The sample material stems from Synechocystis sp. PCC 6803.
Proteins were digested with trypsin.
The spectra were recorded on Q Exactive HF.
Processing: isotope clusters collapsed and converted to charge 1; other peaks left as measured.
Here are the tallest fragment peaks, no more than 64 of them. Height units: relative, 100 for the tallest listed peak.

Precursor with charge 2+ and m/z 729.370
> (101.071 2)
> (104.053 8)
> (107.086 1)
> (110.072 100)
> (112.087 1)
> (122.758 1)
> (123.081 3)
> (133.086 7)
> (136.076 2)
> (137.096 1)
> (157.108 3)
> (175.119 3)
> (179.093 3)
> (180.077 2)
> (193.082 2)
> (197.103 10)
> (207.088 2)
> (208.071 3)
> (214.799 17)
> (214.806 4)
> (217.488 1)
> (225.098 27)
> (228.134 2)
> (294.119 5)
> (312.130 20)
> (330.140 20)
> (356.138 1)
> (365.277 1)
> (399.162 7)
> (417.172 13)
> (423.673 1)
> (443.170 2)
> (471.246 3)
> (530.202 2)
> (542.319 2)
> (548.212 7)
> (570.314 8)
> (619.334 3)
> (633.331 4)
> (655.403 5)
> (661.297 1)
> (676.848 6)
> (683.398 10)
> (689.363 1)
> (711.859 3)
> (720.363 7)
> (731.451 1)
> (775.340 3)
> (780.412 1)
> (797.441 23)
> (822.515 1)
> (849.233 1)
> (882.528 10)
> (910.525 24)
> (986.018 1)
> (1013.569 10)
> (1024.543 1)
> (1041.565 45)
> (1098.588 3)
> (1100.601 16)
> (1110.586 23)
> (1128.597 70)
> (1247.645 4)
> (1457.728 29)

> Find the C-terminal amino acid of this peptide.
It is serine (S).

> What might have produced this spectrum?
RWQVINIMSHSS (confidence 99%)

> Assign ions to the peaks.
mz,ion
101.071,immonium Q
104.053,immonium M
110.072,immonium H
112.087,immonium R-17
193.082,y2
197.103,int(SH-28)
207.088,int(SH-18)
225.098,int(SH)
228.134,int(QV)
312.130,y3-18
330.140,y3
356.138,int(MSH)
399.162,y4-18
417.172,y4
443.170,int(MSHS)
471.246,b3
530.202,y5-18
542.319,a4
548.212,y5
570.314,b4
633.331,b10(2+)
655.403,a5
661.297,y6
676.848,b11(2+)
683.398,b5
720.363,precursor-18(2+)
775.340,y7
780.412,b6-17
797.441,b6
882.528,a7
910.525,b7
1013.569,a8
1024.543,b8-17
1041.565,b8
1100.601,a9
1110.586,b9-18
1128.597,b9
1247.645,b10-18
1457.728,precursor